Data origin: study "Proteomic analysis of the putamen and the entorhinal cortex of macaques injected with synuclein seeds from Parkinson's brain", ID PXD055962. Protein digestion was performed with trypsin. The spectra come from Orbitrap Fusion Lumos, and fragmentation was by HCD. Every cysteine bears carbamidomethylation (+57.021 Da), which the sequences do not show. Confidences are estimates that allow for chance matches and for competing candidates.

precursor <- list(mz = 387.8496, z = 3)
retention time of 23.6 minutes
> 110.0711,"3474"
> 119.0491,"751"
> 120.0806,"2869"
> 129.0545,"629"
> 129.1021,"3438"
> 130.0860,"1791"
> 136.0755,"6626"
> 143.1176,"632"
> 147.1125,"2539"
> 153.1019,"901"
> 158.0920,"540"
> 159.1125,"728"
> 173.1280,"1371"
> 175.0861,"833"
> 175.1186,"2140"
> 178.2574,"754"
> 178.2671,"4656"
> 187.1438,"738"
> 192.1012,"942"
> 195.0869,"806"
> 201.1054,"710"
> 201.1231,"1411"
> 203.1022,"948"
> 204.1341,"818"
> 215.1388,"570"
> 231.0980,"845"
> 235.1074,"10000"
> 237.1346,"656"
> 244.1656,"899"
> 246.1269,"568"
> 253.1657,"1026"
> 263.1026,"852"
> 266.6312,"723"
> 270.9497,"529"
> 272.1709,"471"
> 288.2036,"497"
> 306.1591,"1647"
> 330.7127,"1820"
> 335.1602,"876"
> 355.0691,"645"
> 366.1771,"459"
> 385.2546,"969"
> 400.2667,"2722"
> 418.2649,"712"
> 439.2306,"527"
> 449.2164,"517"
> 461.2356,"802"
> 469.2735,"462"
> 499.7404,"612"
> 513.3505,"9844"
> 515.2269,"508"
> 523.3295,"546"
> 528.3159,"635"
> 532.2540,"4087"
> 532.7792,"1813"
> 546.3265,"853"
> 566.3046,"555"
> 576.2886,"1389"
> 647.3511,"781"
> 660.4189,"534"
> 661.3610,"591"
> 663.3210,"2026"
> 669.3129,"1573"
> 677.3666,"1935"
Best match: YTEVHPEMR, 99%
Modified residues: none | Molecular formula: C50H76N14O16S | Precursor mass error: -1.3 ppm | Neutral mass: 1160.527 Da | Order not shown by the fragments: E3-V4, P6-E7
Peak identities: 110.0711 [H immonium] | 136.0755 [Y immonium] | 158.0920 [y1-NH3] | 175.1186 [y1] | 266.6312 [y4(2+)] | 306.1591 [y2] | 335.1602 [y5(2+)] | 366.1771 [int. EVH] | 449.2164 [y7(2+)] | 499.7404 [y8(2+)] | 515.2269 [y4-NH3] | 532.2540 [y4] | 669.3129 [y5]